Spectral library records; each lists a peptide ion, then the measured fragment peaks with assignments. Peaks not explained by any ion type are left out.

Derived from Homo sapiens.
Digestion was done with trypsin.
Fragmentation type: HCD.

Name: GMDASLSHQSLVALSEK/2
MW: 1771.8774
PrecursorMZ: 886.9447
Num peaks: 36
129.103 14 y1-18
130.087 17 y1-17
147.113 35 y1
189.070 12 b2
258.145 16 y2-18
276.155 23 y2
304.096 40 b3
363.187 100 y3
462.163 17 b5
476.271 40 y4
547.312 60 y5
556.310 16 y10(2+)
599.824 17 y11(2+)
613.796 11 b12(2+)
646.375 26 y6
699.884 12 y13(2+)
700.381 16 y13(2+) 13C
735.400 41 y14(2+)
759.457 12 y7
781.330 13 b8-18
792.914 18 y15(2+)
799.340 16 b8
846.491 42 y8
877.938 35 p-18(2+)
927.401 21 b9
974.555 44 y9
1014.432 16 b10
1109.507 15 b11-18
1111.612 57 y10
1127.517 27 b11
1198.640 67 y11
1226.584 51 b12
1297.622 35 b13
1311.719 21 y12
1398.755 15 y13
1410.714 25 b14
Conf.: 0.99

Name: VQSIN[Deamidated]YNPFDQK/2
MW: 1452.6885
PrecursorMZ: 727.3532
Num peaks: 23
120.081 13 imm F
129.102 12 y1-18
136.076 10 imm Y
147.113 17 y1
200.139 10 a2
211.107 50 b2-17
216.098 10 int(QS)
228.134 100 b2
257.161 11 y2-18
258.144 10 y2-17
275.171 24 y2
297.155 43 b3-18
315.165 45 b3
390.197 10 y3
393.140 10 int(N[Deamidated]YN)
410.239 12 b4-18
634.319 69 y5
668.811 10 y11-18(2+)
748.360 31 y6
911.427 25 y7
1026.451 79 y8
1139.531 17 y9
1226.570 78 y10
Conf.: 0.99

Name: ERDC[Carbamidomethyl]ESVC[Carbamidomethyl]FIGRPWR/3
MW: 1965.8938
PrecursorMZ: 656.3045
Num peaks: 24
120.081 41 imm F
133.043 48 imm C(cam)
158.093 27 y1-17
175.119 100 y1
269.124 31 b2-17
458.251 50 y3
546.281 34 y8(2+)
613.291 82 y14(3+)
639.330 76 y10(2+)
650.301 83 p-18(3+)
654.346 96 y5-17
690.250 26 b5
703.851 38 y11(2+)
767.432 38 y6-17
777.282 53 b6
783.866 38 y12(2+)
784.364 40 y12(2+) 13C
841.382 78 y13(2+)
848.358 33 a7
876.352 48 b7
914.497 29 y7-17
1036.378 27 b8
1074.524 24 y8-17
1075.531 25 y8-17 13C
Conf.: 0.99

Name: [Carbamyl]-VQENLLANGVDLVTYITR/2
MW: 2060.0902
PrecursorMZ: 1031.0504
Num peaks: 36
101.071 10 imm Q
143.082 9 b1
175.119 8 y1
228.134 13 int(NL)
243.109 7 int(ANG)
258.108 9 int(QE)
271.140 24 b2
276.166 19 y2
357.177 12 int(ENL)
372.152 21 int(QEN)
389.251 24 y3
400.184 13 b3
485.235 9 int(QENL)
486.231 8 a4
514.226 39 b4
552.312 9 y4
599.318 5 a5
627.310 100 b5
653.362 39 y5
723.368 6 b6-17
740.393 16 b6
752.430 14 y6
811.432 9 b7
865.514 14 y7
951.006 5 y17-18(2+)
980.540 22 y8
982.489 8 b9
1079.609 9 y9
1136.631 35 y10
1233.639 7 y11-17
1250.673 42 y11
1304.689 10 y12-17
1321.712 69 y12
1434.796 39 y13
1547.881 8 y14
1661.913 7 y15
Conf.: 0.99